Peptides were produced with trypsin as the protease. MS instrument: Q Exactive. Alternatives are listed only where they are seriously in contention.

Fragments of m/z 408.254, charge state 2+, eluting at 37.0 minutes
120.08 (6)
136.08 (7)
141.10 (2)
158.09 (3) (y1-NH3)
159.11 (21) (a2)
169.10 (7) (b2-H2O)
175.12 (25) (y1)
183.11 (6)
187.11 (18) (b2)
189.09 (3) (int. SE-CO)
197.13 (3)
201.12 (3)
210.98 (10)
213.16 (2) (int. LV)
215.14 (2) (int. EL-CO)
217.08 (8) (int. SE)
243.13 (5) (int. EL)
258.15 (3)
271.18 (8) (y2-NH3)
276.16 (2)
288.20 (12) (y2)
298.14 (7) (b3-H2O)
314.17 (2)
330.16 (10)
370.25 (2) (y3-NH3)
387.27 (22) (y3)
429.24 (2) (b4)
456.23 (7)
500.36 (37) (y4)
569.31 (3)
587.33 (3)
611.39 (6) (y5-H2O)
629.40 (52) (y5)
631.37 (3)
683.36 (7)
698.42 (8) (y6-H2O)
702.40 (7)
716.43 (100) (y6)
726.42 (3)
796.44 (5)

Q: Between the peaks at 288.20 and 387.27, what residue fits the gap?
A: The difference is 99.07, which corresponds to valine (V), residue mass 99.07.

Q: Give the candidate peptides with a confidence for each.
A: VSELVLR
How sure: 99%
Another precursor seems to contribute: VDDVLNISGHR, 3+, precursor 408.88. Ions: y4 (456.23); y5 (569.31); y6 (683.36); y7 (796.44)